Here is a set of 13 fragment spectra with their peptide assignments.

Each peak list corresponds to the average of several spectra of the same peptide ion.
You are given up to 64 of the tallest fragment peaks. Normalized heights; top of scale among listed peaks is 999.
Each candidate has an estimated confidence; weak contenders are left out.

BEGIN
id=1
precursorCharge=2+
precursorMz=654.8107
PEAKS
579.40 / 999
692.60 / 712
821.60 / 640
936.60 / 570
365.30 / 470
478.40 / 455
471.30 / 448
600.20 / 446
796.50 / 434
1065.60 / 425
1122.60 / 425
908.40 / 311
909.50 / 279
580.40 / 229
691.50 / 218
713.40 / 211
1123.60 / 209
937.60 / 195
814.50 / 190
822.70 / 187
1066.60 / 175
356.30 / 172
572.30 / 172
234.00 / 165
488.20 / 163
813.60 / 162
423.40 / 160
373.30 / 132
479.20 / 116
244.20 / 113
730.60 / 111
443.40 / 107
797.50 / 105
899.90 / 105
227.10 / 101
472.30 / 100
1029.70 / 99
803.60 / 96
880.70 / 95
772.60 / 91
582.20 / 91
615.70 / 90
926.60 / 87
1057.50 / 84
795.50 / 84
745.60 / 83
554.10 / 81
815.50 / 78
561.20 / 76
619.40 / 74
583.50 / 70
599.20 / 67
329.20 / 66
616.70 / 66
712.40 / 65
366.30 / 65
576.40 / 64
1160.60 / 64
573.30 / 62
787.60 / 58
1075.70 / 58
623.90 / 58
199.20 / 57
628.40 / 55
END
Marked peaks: 244.20 [b2], 365.30 [y3], 366.30 [y3 isotope], 373.30 [b3], 478.40 [y4], 479.20 [y4 isotope], 488.20 [b4], 579.40 [y5], 580.40 [y5 isotope], 599.20 [b5-H2O], 692.60 [y6], 712.40 [b6-H2O], 821.60 [y7], 822.70 [y7 isotope], 926.60 [b8-H2O], 936.60 [y8], 937.60 [y8 isotope], 1057.50 [b9-H2O], 1065.60 [y9], 1066.60 [y9 isotope], 1075.70 [b9], 1122.60 [y10], 1123.60 [y10 isotope]
Proposed peptide: WGEDELTIMSK (99%)

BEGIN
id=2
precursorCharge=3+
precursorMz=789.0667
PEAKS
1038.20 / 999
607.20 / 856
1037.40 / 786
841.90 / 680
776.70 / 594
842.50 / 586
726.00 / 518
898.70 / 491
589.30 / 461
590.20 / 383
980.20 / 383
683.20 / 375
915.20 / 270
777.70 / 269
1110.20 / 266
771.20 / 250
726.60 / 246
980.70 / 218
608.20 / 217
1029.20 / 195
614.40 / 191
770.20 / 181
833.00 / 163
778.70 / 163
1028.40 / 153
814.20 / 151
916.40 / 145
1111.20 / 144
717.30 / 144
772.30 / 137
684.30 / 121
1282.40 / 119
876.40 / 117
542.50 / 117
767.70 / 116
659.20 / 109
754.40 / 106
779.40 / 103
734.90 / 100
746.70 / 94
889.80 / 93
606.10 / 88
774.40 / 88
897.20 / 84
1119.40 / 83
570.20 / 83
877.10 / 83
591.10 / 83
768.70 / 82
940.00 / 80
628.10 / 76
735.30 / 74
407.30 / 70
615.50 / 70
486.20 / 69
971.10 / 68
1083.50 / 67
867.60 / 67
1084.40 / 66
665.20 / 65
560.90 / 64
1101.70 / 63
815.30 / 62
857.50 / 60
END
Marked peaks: 486.20 [y4], 542.50 [y10++], 570.20 [b4], 614.40 [y5], 615.50 [y5 isotope], 628.10 [y12++], 665.20 [b5-H2O], 683.20 [b5], 684.30 [b5 isotope], 726.00 [y14++], 774.40 [b14-H2O++], 776.70 [y15++], 814.20 [b6], 815.30 [b6 isotope], 833.00 [y16-H2O++], 841.90 [y16++], 857.50 [y8], 876.40 [b16++], 898.70 [y17++], 915.20 [b7], 971.10 [y18-H2O++], 980.20 [y18++], 1037.40 [y19++], 1083.50 [y10], 1110.20 [b20++], 1282.40 [b11]
Proposed peptide: YKDYLMTPVGNPEGADKPNKK (99%)

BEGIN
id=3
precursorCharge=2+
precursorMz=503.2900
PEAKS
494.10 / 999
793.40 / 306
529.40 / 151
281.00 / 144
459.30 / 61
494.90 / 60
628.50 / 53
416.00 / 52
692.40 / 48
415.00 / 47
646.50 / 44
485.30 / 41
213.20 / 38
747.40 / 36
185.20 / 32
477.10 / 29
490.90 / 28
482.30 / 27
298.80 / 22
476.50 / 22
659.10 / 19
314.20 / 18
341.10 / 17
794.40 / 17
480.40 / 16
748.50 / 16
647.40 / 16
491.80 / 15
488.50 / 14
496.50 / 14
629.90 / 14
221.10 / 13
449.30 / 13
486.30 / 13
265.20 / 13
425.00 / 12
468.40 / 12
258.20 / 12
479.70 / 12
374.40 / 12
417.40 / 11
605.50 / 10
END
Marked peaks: 185.20 [a2], 213.20 [b2], 459.30 [b4-H2O], 494.10 [parent-H2O++], 529.40 [y5], 692.40 [y6], 793.40 [y7], 794.40 [y7 isotope]
Proposed peptide: VITYPSIGR (90%)

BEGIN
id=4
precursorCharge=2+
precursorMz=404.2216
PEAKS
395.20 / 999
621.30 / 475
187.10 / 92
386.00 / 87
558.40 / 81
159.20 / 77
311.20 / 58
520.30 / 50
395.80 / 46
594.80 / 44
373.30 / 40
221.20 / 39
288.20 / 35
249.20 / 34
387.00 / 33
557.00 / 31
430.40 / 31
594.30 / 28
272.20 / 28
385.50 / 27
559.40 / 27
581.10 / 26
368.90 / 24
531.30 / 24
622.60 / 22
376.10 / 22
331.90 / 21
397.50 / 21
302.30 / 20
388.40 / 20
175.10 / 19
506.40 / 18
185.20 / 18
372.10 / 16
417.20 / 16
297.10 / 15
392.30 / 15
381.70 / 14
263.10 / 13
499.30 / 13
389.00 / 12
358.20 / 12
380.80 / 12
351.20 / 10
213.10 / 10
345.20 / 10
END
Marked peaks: 159.20 [a2], 187.10 [b2], 272.20 [y2], 288.20 [b3], 311.20 [y5++], 373.30 [y3], 395.20 [parent-H2O++], 520.30 [y4], 621.30 [y5]
Proposed peptide: SVTFTPR (95%)

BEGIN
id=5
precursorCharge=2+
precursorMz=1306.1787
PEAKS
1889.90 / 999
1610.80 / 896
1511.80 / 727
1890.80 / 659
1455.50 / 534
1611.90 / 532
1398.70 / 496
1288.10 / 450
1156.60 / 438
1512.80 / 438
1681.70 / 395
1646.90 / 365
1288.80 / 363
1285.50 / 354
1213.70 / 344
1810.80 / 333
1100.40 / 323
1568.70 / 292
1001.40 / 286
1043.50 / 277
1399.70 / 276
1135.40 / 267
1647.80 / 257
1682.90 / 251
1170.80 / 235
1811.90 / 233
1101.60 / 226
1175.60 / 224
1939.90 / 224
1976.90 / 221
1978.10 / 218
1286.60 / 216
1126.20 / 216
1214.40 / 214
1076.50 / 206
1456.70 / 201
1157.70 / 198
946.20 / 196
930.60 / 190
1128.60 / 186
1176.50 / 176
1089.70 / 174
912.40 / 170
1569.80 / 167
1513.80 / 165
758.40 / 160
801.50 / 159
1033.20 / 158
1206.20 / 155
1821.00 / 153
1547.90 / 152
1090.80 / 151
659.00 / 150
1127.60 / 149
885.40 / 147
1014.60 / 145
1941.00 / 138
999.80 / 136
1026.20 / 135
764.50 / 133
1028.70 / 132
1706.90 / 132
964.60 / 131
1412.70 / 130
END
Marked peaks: 801.50 [y7 or b8-H2O], 912.40 [y8-H2O], 930.60 [y8], 1001.40 [y9], 1043.50 [b10], 1100.40 [y10], 1101.60 [y10 isotope], 1128.60 [a11], 1156.60 [b11], 1157.70 [b11 isotope], 1170.80 [y21++], 1206.20 [y22++], 1213.70 [y11], 1285.50 [b12], 1286.60 [b12 isotope], 1398.70 [b13], 1399.70 [b13 isotope], 1455.50 [y13], 1456.70 [y13 isotope], 1511.80 [b14], 1512.80 [b14 isotope], 1568.70 [y14], 1569.80 [y14 isotope], 1610.80 [b15], 1611.90 [b15 isotope], 1681.70 [b16], 1810.80 [b17], 1811.90 [b17 isotope], 1889.90 [y17], 1890.80 [y17 isotope], 1939.90 [b18], 1941.00 [b18 isotope], 1976.90 [y18], 1978.10 [y18 isotope]
Proposed peptide: VTAYLSSPSHIEIIVAEEEEAVPK (99%)

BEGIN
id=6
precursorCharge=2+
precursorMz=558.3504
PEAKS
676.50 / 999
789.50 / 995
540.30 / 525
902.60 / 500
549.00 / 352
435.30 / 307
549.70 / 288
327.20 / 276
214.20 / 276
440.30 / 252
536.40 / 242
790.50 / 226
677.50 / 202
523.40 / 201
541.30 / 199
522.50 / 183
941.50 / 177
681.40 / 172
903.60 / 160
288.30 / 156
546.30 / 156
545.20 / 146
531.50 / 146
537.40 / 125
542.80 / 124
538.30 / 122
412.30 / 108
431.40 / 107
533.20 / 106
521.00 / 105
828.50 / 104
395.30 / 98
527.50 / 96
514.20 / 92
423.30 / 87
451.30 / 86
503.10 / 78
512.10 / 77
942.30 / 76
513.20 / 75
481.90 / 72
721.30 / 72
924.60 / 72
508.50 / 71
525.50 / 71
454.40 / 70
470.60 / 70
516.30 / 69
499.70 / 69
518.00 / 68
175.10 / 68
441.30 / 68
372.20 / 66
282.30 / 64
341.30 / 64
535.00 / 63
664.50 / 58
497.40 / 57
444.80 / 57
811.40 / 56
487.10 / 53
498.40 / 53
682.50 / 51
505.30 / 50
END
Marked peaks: 175.10 [y1], 214.20 [b2], 282.30 [y4++], 288.30 [y2], 327.20 [b3], 395.30 [y6++], 412.30 [a4], 423.30 [b4-NH3], 435.30 [y3], 440.30 [b4], 441.30 [b4 isotope], 536.40 [b5-NH3], 546.30 [y4-NH3], 549.00 [parent-H2O++], 664.50 [b6-NH3], 676.50 [y5], 677.50 [y5 isotope], 681.40 [b6], 682.50 [b6 isotope], 789.50 [y6], 790.50 [y6 isotope], 811.40 [b7-NH3], 828.50 [b7], 902.60 [y7], 903.60 [y7 isotope], 924.60 [b8-NH3], 941.50 [b8]
Proposed peptide: VNIILQFLR (99%)

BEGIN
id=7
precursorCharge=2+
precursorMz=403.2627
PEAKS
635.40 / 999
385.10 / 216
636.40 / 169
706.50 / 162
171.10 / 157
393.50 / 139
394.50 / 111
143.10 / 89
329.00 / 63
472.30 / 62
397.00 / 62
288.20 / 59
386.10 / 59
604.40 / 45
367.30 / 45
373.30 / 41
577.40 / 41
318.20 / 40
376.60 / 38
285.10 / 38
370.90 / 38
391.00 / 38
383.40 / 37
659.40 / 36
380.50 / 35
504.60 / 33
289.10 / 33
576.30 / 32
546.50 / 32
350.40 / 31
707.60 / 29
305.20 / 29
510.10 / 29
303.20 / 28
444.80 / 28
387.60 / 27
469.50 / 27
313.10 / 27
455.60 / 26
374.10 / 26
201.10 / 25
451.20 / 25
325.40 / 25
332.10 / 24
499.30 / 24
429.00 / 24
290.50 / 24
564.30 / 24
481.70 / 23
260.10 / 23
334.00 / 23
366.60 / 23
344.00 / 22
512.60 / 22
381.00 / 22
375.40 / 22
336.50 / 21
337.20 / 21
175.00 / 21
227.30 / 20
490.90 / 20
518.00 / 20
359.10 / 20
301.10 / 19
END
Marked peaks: 143.10 [a2], 171.10 [b2], 260.10 [y2], 373.30 [y3], 472.30 [y4], 635.40 [y5], 636.40 [y5 isotope], 659.40 [b6], 706.50 [y6], 707.60 [y6 isotope]
Proposed peptide: VAYVIIK (99%)

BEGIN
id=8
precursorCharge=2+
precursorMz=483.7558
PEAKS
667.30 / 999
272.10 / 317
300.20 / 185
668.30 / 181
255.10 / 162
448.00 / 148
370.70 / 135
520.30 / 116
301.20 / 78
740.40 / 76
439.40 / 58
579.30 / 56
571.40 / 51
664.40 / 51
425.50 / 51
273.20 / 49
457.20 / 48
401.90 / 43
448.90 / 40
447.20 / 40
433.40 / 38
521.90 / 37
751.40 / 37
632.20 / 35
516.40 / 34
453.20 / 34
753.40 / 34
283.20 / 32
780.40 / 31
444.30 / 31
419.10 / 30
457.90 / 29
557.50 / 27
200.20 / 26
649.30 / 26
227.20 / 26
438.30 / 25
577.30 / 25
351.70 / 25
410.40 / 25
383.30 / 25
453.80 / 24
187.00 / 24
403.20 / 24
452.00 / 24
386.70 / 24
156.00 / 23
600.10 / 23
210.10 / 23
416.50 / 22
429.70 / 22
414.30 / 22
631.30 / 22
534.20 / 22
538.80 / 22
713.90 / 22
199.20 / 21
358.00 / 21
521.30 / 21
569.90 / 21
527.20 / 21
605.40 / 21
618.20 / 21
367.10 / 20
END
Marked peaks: 200.20 [y2-H2O], 272.10 [a2], 300.20 [b2], 447.20 [b3], 520.30 [y5], 521.30 [y5 isotope], 534.20 [b4], 667.30 [y6], 668.30 [y6 isotope], 780.40 [y7]
Proposed peptide: WIFSTNAK (98%)

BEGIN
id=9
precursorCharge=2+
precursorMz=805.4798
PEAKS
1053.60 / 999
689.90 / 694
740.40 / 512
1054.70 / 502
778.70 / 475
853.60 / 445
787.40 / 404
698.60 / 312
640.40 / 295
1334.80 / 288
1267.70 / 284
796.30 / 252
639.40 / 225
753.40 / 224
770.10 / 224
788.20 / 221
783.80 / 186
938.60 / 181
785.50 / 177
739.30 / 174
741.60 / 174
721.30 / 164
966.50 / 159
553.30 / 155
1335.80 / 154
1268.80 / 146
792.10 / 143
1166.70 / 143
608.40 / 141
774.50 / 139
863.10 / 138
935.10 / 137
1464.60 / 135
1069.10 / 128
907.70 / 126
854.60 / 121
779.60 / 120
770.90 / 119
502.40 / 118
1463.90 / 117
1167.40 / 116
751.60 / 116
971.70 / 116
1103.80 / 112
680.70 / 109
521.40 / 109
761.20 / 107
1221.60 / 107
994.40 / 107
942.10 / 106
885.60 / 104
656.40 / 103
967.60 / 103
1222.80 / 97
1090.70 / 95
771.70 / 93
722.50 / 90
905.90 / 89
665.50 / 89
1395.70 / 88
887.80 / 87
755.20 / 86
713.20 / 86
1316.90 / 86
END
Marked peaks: 502.40 [y4], 639.40 [y5], 698.60 [y12++], 740.40 [y6], 741.60 [y6 isotope], 796.30 [parent-H2O++], 853.60 [y7], 854.60 [y7 isotope], 966.50 [y8], 967.60 [y8 isotope], 971.70 [b9], 1053.60 [y9], 1054.70 [y9 isotope], 1166.70 [y10], 1221.60 [b11], 1267.70 [y11], 1268.80 [y11 isotope], 1334.80 [b12], 1335.80 [b12 isotope], 1395.70 [y12], 1463.90 [b13]
Proposed peptide: TIQTISLITHLIEK (99%)

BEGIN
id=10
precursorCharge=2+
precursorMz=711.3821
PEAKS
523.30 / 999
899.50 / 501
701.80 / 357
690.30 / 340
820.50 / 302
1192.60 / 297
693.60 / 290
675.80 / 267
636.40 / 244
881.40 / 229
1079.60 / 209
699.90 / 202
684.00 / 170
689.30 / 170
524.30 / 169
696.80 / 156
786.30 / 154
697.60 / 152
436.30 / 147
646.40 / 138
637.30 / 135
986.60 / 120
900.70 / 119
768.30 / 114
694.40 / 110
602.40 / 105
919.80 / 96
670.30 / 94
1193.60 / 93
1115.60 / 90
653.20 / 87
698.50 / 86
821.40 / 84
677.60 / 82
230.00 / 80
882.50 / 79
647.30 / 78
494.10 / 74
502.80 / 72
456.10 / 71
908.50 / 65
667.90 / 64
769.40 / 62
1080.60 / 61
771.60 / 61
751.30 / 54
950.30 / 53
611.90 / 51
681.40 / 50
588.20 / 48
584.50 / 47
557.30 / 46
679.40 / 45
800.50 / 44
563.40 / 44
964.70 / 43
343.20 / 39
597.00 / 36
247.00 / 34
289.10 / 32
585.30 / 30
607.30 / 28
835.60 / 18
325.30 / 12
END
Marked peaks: 230.00 [b2], 289.10 [y2], 325.30 [b3-H2O], 343.20 [b3], 436.30 [y3], 523.30 [y4], 524.30 [y4 isotope], 597.00 [y10++], 602.40 [b5], 636.40 [y5], 637.30 [y5 isotope], 786.30 [b7], 820.50 [y7], 821.40 [y7 isotope], 899.50 [b8], 986.60 [b9], 1079.60 [y9], 1080.60 [y9 isotope], 1115.60 [b10-H2O], 1192.60 [y10], 1193.60 [y10 isotope]
Proposed peptide: TQLC[Carbamidomethyl]VLAISFNR (99%)

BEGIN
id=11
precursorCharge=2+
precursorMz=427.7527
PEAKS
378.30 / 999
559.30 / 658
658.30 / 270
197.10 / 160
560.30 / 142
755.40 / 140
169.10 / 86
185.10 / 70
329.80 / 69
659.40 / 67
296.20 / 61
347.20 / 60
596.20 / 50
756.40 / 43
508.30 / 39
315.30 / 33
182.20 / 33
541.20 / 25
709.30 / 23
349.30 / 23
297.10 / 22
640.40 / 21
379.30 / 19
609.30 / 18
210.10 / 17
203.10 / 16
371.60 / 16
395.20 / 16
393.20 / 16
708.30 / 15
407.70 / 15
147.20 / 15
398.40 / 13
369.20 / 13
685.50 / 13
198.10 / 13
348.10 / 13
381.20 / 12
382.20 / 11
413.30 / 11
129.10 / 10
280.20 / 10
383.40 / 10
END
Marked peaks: 169.10 [a2], 197.10 [b2], 296.20 [b3], 329.80 [y6++], 347.20 [y3], 378.30 [y7++], 508.30 [b5], 541.20 [y5-H2O], 559.30 [y5], 560.30 [y5 isotope], 640.40 [y6-H2O], 658.30 [y6], 659.40 [y6 isotope], 755.40 [y7], 756.40 [y7 isotope]
Proposed peptide: VPVPDTVK (99%)

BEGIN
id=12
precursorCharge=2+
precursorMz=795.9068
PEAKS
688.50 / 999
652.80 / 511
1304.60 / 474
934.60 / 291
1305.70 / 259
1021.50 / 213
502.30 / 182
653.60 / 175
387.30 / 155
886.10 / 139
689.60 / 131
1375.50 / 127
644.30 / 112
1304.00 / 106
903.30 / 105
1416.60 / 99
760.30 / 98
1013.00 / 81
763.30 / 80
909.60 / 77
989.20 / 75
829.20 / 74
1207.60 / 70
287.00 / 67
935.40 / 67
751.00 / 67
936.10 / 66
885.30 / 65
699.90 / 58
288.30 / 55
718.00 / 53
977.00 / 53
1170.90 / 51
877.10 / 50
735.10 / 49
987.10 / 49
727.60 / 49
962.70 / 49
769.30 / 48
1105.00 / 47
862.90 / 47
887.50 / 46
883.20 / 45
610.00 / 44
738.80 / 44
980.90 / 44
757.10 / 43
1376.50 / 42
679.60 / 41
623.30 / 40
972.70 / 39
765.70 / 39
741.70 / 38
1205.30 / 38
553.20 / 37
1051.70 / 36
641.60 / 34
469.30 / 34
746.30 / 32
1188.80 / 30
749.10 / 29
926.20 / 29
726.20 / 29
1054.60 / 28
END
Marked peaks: 287.00 [b3], 288.30 [y2], 387.30 [y3], 502.30 [y4], 553.20 [b5-NH3], 652.80 [y10++], 688.50 [y5 or y11++], 769.30 [y6-H2O], 885.30 [b8-H2O], 903.30 [b8], 934.60 [y7], 935.40 [y7 isotope], 1021.50 [y8], 1207.60 [y9], 1304.60 [y10], 1305.70 [y10 isotope], 1375.50 [y11], 1376.50 [y11 isotope], 1416.60 [b12]
Proposed peptide: TNAPWSFVWDVLR (99%)

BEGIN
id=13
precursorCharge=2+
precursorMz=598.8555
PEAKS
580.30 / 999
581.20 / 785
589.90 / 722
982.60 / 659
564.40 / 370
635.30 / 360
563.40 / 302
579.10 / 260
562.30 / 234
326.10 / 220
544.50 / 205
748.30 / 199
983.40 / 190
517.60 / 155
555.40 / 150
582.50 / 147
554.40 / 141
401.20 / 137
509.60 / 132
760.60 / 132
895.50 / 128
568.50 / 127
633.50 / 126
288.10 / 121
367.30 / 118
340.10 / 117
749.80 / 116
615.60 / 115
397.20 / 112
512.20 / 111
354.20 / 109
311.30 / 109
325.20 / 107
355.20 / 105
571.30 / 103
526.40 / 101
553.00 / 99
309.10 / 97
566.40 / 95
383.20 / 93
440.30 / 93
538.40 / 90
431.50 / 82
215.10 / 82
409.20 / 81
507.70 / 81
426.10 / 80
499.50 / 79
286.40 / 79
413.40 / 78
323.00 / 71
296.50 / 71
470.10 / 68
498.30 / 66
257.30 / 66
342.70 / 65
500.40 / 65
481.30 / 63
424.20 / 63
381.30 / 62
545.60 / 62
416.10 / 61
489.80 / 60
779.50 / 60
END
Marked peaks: 215.10 [b2], 288.10 [y2], 383.20 [y3-H2O], 401.20 [y3], 562.30 [b5], 564.40 [y4], 589.90 [parent-H2O++], 633.50 [b6], 635.30 [y5], 748.30 [y6], 895.50 [y7], 982.60 [y8], 983.40 [y8 isotope]
Proposed peptide: TLSFLAYILR (99%)

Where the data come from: Source species: Schizosaccharomyces pombe. Fragmentation = CID. MS2 resolution: low (0.5 m/z tolerance).